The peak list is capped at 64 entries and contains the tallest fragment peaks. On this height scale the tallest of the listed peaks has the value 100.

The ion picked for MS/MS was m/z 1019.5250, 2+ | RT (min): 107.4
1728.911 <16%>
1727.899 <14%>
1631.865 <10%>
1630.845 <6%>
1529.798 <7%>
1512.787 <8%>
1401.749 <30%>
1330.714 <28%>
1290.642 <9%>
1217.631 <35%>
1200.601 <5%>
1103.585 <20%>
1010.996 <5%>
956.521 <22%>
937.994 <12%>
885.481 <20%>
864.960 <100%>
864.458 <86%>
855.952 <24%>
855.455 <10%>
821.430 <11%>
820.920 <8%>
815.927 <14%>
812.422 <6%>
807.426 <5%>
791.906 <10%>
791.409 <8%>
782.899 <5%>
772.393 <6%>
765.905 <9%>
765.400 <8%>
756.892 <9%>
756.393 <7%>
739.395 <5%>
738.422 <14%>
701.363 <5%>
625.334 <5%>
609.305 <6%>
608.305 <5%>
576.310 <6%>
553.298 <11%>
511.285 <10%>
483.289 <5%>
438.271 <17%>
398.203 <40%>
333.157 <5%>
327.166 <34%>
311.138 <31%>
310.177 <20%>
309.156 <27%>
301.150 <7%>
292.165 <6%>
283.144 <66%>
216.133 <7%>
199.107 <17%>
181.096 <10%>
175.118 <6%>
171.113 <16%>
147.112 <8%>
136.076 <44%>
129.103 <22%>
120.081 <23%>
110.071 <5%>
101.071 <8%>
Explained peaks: 101.071 is imm(Q) | 120.081 is imm(F) | 129.103 is y1-H2O | 136.076 is imm(Y) | 147.112 is y1 | 171.113 is int(PT-CO) | 181.096 is int(PT-H2O) | 199.107 is int(PT) | 283.144 is a2 | 292.165 is y2-H2O | 301.150 is int(K(+57.02)D) | 309.156 is int(PTQ-H2O) | 310.177 is y2 | 311.138 is b2 | 327.166 is int(PTQ) | 333.157 is int(NFA) | 398.203 is int(PTQA) | 438.271 is y3 | 511.285 is int(PTQAL) | 553.298 is y4 | 576.310 is int(FK(+57.02)DK) | 625.334 is int(PTQALN) | 738.422 is y5 | 756.393 is y12-H2O^2 | 756.892 is y12-NH3^2 | 765.400 is y12^2 | 765.905 is y12^2 13C | 807.426 is y13-NH3^2 | 815.927 is y13^2 | 821.430 is b7 | 855.455 is y14-H2O^2 | 864.458 is y14^2 | 864.960 is y14^2 13C | 885.481 is y6 | 937.994 is y15^2 | 956.521 is y7 | 1010.996 is prec-NH3^2 | 1103.585 is y8 | 1200.601 is y9-NH3 | 1217.631 is y9 | 1330.714 is y10 | 1401.749 is y11 | 1512.787 is y12-NH3 | 1529.798 is y12 | 1630.845 is y13 | 1727.899 is y14 | 1728.911 is y14 13C
Peptide: YFPTQALNFAFK(+57.02)DKYK
Posterior probability: 0.90
Runners-up: none
Error: -0.3 ppm | Intensity explained: 88% | Bonds covered: 15 of 15 | Residues whose order the peaks leave open: none

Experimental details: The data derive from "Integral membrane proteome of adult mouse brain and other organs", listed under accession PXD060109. The biological material was derived from Mus musculus. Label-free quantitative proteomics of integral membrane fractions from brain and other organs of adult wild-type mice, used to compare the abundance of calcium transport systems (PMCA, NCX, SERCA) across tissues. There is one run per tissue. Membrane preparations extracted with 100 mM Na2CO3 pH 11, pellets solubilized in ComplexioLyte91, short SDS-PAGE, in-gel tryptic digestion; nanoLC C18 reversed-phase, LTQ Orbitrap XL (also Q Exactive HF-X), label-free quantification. Recorded for this sample: genotype: wild type; material: heart; extract: integral membrane fraction (carbonate-extracted); time: adult. Protein digestion was performed with trypsin.